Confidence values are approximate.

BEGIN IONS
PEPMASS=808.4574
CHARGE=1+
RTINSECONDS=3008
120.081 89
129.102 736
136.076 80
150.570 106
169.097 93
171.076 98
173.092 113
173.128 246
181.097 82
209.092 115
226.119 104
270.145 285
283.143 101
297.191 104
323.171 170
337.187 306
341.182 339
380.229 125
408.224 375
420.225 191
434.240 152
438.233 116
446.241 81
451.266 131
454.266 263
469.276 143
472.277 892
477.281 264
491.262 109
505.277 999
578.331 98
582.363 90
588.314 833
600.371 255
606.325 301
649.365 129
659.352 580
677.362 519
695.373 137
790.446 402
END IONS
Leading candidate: [Gln->pyro-Glu]-QPKPATAL (confident)
Mods: cyclisation to pyroglutamate on the N-terminus | Molecular formula: C37H61N9O11 | Calculated monoisotopic mass: 807.4491 Da | Error: +1.3 ppm | Cleavages seen: 6 of 7 | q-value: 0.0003 | Source protein: Sister chromatid cohesion protein PDS5 homolog A (PDS5A, Q29RF7) | Neutral mass: 807.450 Da
Fragment ions: {"internal-PA": 169.097, "internal-AT": 173.092, "a2": 181.097, "b2": 209.092, "internal-PAT": 270.145, "internal-KPA": 297.191, "b3": 337.187, "internal-PATA": 341.182, "b4": 434.240, "y5-H2O": 454.266, "y5": 472.277, "a5": 477.281, "b5": 505.277, "a6": 578.331, "y6-H2O": 582.363, "b6-H2O": 588.314, "y6": 600.371, "b6": 606.325, "a7": 649.365, "b7-H2O": 659.352, "b7": 677.362, "parent-H2O": 790.446}

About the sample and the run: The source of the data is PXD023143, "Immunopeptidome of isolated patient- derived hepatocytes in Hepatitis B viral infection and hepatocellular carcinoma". Organism(s): Homo sapiens. Conditions of this sample: extract: HLA-I bound peptides (immunoprecipitation). No protease step here; the peptides were measured undigested. Acquired on Orbitrap Fusion Lumos with HCD.